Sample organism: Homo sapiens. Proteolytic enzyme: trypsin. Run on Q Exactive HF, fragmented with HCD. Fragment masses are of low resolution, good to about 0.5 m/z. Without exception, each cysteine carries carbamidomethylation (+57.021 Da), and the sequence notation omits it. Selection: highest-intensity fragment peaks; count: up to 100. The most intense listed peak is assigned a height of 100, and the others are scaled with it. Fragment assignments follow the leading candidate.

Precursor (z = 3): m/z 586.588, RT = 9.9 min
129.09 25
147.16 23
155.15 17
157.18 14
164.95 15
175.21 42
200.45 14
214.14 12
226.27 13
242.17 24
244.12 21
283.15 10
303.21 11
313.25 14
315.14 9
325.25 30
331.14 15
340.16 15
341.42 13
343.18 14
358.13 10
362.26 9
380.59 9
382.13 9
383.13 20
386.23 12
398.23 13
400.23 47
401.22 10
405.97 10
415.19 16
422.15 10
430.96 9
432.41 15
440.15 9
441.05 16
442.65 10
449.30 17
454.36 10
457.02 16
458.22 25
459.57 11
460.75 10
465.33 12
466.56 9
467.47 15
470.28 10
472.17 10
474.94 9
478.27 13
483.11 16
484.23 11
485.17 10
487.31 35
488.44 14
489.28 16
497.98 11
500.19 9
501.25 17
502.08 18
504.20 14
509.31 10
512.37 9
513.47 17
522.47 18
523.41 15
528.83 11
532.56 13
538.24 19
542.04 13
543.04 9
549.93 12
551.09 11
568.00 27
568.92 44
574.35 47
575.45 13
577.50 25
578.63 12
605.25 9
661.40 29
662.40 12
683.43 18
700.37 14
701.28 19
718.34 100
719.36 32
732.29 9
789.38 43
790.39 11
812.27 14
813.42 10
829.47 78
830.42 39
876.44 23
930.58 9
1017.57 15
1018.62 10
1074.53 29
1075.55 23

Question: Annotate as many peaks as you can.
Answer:
* 718.34 = y8
* 400.23 = y4
* 574.35 = y6
* 789.38 = y9
* 175.21 = y1
* 487.31 = y5
* 719.36 = y8 13C
* 661.40 = y7
* 147.16 = a2
* 876.44 = y10
* 244.12 = b3-H2O or y5²⁺
* 489.28 = y11²⁺
* 331.14 = b4-H2O or y7²⁺
* 700.37 = y8-H2O
* 488.44 = y5 13C
* 157.18 = y1-H2O or b2-H2O
* 575.45 = y6 13C
* 662.40 = y7 13C
* 790.39 = y9 13C
* 303.21 = y3
* 470.28 = y5-NH3
* 401.22 = y4 13C

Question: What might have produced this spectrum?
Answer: SSSSGSGSGSTSAGSSSPGAR
Chance of being right: 99%